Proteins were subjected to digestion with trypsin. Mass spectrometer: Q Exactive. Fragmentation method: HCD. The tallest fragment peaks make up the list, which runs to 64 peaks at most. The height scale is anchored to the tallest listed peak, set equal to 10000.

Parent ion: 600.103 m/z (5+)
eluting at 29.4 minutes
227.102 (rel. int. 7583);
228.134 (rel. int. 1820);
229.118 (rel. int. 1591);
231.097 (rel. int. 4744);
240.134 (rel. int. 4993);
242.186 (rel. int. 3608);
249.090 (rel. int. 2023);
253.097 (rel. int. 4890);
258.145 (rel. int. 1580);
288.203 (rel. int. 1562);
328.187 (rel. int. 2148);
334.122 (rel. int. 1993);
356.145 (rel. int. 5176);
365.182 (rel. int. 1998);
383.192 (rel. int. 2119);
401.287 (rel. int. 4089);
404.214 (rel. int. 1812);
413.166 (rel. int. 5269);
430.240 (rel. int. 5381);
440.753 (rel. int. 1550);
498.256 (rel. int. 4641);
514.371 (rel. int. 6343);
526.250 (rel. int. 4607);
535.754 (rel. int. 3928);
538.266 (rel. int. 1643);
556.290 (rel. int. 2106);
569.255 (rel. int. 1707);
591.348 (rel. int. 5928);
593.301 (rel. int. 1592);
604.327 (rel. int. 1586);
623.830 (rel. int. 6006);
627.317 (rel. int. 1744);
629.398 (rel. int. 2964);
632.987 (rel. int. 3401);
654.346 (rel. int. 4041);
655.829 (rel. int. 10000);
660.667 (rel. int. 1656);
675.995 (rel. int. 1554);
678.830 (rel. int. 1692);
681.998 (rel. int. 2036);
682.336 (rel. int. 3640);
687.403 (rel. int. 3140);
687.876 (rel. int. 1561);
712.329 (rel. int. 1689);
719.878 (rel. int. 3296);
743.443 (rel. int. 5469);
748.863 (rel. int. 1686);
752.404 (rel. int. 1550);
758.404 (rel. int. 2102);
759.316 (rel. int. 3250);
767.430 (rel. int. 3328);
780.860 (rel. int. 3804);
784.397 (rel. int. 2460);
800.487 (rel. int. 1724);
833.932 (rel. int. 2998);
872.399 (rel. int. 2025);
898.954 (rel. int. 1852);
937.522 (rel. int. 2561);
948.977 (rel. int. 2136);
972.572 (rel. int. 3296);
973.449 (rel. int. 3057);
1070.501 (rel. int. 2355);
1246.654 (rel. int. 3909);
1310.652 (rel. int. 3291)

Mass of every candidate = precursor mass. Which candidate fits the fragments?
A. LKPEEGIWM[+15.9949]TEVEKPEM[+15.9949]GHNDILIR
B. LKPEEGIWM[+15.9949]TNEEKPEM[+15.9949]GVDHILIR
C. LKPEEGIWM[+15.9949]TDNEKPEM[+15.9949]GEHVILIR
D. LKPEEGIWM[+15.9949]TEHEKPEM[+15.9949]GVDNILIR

Which one? A, LKPEEGIWM[+15.9949]TEVEKPEM[+15.9949]GHNDILIR. How many b and y ions does each candidate match? 19 for A, 9 for B, 9 for C and 12 for D.

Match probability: 99%
Peak annotations:
ion	m/z
y2	288.203
y3	401.287
y4	514.371
y5	629.398
y6	743.443
y7++	440.753
y8	937.522
y11	1310.652
y11++	655.829
y12++	719.878
y13++	784.397
y14++	833.932
y14+++	556.290
y16++	948.977
y16+++	632.987
y17+++	681.998
b2	242.186
b6	654.346
b7	767.430
y11-CH4SO	1246.654
y11-CH4SO++	623.830
y12-CH4SO++	687.876
y13-CH4SO++	752.404
internal-PEE	356.145
internal-PEEG	413.166
internal-PEEGI	526.250
internal-PEEGIW	712.329
y17+++ M+1	682.336